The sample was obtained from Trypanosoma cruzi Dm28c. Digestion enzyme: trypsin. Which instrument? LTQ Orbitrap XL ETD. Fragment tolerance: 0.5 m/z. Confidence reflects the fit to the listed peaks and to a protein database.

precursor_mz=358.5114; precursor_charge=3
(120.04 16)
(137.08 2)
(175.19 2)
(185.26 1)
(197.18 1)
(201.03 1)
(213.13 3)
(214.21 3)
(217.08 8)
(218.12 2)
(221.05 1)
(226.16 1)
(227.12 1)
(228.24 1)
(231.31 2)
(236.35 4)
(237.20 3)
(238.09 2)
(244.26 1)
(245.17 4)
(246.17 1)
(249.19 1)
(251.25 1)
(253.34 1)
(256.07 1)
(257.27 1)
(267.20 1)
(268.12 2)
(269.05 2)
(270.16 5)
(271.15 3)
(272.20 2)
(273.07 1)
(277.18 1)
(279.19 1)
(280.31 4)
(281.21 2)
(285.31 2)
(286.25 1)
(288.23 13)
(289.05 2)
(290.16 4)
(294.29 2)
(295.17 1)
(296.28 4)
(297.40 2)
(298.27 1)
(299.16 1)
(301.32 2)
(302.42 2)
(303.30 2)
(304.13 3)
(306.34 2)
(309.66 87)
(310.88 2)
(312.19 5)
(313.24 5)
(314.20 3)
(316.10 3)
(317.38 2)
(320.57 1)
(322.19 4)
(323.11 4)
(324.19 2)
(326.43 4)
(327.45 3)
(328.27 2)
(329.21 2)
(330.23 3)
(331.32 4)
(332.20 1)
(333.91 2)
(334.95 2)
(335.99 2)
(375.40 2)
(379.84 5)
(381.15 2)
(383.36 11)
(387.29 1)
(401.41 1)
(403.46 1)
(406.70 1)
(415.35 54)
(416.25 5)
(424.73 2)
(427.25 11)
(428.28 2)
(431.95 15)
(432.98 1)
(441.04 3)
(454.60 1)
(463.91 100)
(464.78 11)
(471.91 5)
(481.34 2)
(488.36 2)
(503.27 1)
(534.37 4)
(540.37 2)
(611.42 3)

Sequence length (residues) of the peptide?
Residue count: 9.

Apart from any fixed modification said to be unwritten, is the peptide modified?
Yes, the following: oxidation on M4 and formylation on S8.

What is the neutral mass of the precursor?
1072.512 Da, from (m/z − 1.00728) × 3.

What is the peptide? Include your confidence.
FPAM[Oxidation]AIHS[Formyl]R
Confidence: highly likely, 90%

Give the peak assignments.
y8^2 463.91, y8^3 309.66, y7^2 415.35, imm(F) 120.04, a3 288.23, y3 427.25, a2 217.08, y6^2 379.84, b5 534.37, y2 290.16, b2 245.17, y5 611.42, b3 316.10, y4 540.37, y5^2 306.34, y3 M+1 428.28

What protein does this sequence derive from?
RNA helicase (TCDM_04204, V5B1V6), residues 308 to 316.

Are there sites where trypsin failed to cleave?
No.

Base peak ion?
Peak at m/z 463.91, assigned y8^2: the last 8 residues (PAMAIHSR), charge 2+.

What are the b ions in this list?
b2, b3 and b5.